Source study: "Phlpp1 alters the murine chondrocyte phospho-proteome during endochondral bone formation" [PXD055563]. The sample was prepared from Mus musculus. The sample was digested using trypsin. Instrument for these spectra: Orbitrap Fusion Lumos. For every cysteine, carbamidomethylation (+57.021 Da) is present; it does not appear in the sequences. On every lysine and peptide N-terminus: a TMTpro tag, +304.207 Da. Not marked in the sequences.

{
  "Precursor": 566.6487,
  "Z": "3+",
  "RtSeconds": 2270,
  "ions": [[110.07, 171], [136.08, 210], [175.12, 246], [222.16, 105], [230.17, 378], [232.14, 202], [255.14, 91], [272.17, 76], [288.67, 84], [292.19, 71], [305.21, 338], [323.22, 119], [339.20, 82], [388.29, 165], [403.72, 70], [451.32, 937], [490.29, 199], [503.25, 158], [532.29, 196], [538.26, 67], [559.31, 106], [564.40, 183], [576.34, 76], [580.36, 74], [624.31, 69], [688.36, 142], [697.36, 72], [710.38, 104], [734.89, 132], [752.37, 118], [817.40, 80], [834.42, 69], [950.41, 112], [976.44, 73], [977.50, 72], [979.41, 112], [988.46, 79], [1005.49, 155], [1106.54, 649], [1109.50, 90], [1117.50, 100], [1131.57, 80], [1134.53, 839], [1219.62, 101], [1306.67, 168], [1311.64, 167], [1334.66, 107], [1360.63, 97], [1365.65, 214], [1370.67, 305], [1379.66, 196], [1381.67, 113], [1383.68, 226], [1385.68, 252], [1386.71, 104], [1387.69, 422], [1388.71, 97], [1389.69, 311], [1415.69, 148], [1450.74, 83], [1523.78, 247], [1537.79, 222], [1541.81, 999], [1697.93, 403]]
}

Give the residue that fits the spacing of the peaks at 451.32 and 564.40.
Difference 113.08, in line with leucine or isoleucine (L/I) (residue mass 113.08).

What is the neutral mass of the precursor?
In daltons, 1696.924, from (m/z − 1.00728) × 3.

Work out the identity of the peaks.
y1+ +K at 451.32, y2+ +I at 564.40, b2+ +RD at 576.34, b2++ at 288.67, b4+ +EE at 834.42, b6+ +GN at 1005.49, b6++ at 503.25, b7+ +E at 1134.53, b8++ +I at 624.31, y8-H2O+ at 1219.62, b2-NH3+ at 559.31, b3-NH3+ at 688.36, b4-NH3+ at 817.40, b6-NH3+ at 988.46, b7-NH3+ at 1117.50, a6+ at 977.50, a7+ at 1106.54, p+ at 1697.93, whole tag at 305.21

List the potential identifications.
RDEEGNEIK, probability 99%